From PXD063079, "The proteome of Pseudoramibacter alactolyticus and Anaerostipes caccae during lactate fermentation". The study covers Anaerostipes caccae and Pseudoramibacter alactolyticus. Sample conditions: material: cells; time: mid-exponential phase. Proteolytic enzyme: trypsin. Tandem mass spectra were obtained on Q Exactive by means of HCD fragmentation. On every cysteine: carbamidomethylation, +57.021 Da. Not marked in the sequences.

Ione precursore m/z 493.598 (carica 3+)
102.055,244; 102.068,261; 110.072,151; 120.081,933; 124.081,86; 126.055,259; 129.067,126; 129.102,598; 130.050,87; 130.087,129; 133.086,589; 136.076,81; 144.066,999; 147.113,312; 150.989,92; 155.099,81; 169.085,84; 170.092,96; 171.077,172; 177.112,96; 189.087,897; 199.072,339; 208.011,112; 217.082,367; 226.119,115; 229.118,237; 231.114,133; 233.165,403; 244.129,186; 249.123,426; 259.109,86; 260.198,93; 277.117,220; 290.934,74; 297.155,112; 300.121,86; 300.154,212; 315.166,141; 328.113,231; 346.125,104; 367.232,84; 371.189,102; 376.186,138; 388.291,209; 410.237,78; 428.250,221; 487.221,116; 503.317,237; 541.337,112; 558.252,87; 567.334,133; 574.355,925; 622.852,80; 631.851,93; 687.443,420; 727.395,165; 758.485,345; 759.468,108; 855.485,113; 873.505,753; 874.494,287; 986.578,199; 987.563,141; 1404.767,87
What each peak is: 147.113 is y_1 +K | 260.198 is y_2 +I | 388.291 is y_3 +K | 503.317 is y_4 +D | 574.355 is y_5 +A | 687.443 is y_6 +L | 758.485 is y_7 +A | 873.505 is y_8 +D | 986.578 is y_9 +L | 567.334 is y_10++ +F | 631.851 is y_11++ +E | 217.082 is b_2 +DT | 346.125 is b_3 +E | 129.102 is y_1-H2O | 130.087 is y_1-NH3 | 855.485 is y_8-H2O | 428.250 is y_8-H2O++ | 622.852 is y_11-H2O++ | 199.072 is b_2-H2O | 328.113 is b_3-H2O | 189.087 is a_2 | 229.118 is int(LD) | 244.129 is int(DK) | 249.123 is int(EF-CO) | 259.109 is int(EF-H2O) | 277.117 is int(EF) | 300.154 is int(LDA) | 315.166 is int(ADK) | 376.186 is int(FLD) | 102.055 is immonium E | 120.081 is immonium F
Possible sequences:
* DTEFLDALADKIK (99%)
Modified residues: none; Molecular formula: C66H107N15O23; Monoisotopic mass: 1477.7664 Da; Intensity explained: 63%; Bond coverage: 11 of 12; Species: Anaerostipes caccae; Precursor neutral mass: 1477.772 Da; Residues whose order the peaks leave open: D1-T2